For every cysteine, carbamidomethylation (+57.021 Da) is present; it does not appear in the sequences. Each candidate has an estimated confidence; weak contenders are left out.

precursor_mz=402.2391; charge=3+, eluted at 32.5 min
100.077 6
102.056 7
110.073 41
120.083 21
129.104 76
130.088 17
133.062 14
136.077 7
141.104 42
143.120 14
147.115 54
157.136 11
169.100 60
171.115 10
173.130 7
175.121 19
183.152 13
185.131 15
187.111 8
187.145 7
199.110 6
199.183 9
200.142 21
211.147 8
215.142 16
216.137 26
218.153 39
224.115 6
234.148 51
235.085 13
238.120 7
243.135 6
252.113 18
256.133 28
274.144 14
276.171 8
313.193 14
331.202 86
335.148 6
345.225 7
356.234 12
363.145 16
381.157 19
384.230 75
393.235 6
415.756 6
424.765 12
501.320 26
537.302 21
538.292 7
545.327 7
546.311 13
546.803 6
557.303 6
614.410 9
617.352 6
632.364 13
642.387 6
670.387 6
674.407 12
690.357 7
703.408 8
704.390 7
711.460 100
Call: IENHPIVINR - 99%
Formula: C53H89N17O15 | Monoisotopic mass: 1203.6724 Da | Mass error: +19.1 ppm | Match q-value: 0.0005 | Protein's organism: Carnobacterium maltaromaticum | Precursor neutral mass: 1203.695 Da | Stretches of unproven order: V7-N9
Peak annotations:
imm. E: 102.056
imm. H: 110.073
y1+: 175.121
a2+: 215.142
b2+: 243.135
y6++: 356.234
int. ENH-H2O: 363.145
int. ENH: 381.157
y7++: 424.765
y4+: 501.320
y9-H2O++: 537.302
y9++: 546.311
y5+: 614.410
b6+: 704.390
y6+: 711.460

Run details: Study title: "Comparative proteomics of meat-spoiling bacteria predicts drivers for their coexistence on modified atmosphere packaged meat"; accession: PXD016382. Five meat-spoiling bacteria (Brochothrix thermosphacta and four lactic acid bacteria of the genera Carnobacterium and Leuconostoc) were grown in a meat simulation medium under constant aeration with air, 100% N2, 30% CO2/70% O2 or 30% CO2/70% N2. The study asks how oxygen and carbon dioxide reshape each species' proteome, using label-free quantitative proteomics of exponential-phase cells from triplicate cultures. Sample conditions: material: bacterial cells; medium: meat simulation medium; time: exponential growth phase. The enzyme used for digestion was trypsin. Fragment spectra were generated by HCD and measured on Q Exactive HF-X.